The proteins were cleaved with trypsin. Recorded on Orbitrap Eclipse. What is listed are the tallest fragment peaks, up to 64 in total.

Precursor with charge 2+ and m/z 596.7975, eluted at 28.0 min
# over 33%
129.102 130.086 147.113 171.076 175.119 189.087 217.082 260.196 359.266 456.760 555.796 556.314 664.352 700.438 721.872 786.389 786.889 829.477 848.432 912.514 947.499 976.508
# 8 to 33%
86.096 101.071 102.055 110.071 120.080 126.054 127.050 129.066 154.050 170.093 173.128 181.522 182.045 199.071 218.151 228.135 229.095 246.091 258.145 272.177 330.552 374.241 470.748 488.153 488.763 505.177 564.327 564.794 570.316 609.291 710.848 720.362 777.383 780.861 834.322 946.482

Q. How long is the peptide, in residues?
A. A total of 10 residues.

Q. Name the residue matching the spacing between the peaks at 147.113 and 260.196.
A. With a residue mass of 113.084, leucine or isoleucine (L/I) matches the gap of 113.083.

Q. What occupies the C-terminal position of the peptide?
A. Lysine, i.e. K.

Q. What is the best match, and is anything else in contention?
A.
- TDM[Oxidation]ENNIVIK - almost certain, 99%

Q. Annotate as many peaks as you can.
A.
ion	m/z
immonium L/I	86.096
immonium E	102.055
y1-H2O	129.102
y1-NH3	130.086
y1	147.113
a2	189.087
b2-H2O	199.071
b2	217.082
y2	260.196
y3	359.266
y8-CH4SO^2	456.760
y8^2	488.763
y6	700.438
y7	829.477
b7	834.322
y8-CH4SO	912.514
y8	976.508

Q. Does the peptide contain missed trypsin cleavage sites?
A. The peptide contains none.

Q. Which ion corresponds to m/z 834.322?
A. The peak at m/z 834.322 is the ion b7, which here means the first 7 residues (TDMENNI), charge 1+.